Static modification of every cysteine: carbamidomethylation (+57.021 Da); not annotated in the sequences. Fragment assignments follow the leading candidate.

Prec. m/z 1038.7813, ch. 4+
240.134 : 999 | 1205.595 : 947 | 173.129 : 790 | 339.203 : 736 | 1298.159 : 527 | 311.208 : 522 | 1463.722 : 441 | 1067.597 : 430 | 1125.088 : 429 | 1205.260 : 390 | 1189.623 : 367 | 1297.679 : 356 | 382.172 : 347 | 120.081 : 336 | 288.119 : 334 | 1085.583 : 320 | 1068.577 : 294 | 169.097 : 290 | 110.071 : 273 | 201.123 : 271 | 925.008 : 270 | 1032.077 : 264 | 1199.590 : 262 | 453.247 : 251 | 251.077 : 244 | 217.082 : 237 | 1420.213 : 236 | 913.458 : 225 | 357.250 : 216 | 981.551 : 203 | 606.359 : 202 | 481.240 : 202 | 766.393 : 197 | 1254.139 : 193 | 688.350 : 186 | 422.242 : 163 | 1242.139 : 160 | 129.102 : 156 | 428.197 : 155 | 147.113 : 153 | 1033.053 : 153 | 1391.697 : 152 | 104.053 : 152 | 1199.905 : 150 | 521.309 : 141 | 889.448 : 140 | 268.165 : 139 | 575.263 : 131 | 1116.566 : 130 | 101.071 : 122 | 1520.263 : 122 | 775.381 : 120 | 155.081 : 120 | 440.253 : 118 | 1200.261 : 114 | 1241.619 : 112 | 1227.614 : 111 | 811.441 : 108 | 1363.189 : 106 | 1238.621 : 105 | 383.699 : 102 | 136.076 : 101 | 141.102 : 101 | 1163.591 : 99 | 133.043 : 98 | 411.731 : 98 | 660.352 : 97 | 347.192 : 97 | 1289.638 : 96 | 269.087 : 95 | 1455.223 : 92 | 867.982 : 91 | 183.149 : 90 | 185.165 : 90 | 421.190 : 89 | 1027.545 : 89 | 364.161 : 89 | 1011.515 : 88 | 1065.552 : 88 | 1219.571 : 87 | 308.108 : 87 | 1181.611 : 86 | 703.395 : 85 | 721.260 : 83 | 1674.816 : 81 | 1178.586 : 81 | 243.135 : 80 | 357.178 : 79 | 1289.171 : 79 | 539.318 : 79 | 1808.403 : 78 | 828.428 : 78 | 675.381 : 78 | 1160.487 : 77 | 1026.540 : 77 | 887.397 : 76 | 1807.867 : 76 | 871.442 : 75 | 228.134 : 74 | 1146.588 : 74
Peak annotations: 104.053 Imm-M, 120.081 Imm-F, 129.102 y1-H2O, 133.043 Imm-C(cam), 147.113 y1, 173.129 a2, 201.123 b2, 240.134 PAA internal, 268.165 VPA internal, 288.119 DAT internal, 339.203 VPAA internal, 421.190 ICF internal, 422.242 b5-H2O, 428.197 PGIC internal, 440.253 b5, 521.309 b6-H2O, 539.318 b6, 575.263 PGICF internal, 675.381 b8-H2O, 688.350 PGICFL internal, 811.441 y13++, 867.982 y14++, 925.008 y15++, 981.551 y16++, 1032.077 y17++, 1067.597 y18++, 1125.088 y19++, 1189.623 y20++, 1205.260 y32+++, 1205.595 y32+++ M+1, 1241.619 b35+++, 1254.139 y21++, 1289.171 y22-NH3++, 1297.679 y22++, 1363.189 y23++, 1391.697 y24++, 1420.213 y25++, 1455.223 y26-NH3++, 1463.722 y26++, 1520.263 y27++
Best candidate: TVPAAVPGICFLSGGMSEEDATLNLNAINRCPLPRPWK
Conf.: 99%
Modifications: only the fixed ones | Explained intensity: 55% | Source protein: Fructose-bisphosphate aldolase B (Aldob, Q91Y97) | Position in protein: 260-297 | Observed mass: 4151.096 Da

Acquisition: This one is from Mus musculus. Study of the PWK/PhJ mouse as a model of diet-induced steatohepatitis with cardiac dysfunction. Male and female mice housed at thermoneutral or room temperature were fed chow or Western diet, and liver and heart tissues were profiled by label-free proteomics. Proteolysis was carried out with trypsin. The spectra come from Orbitrap Exploris 480, and fragmentation was by HCD.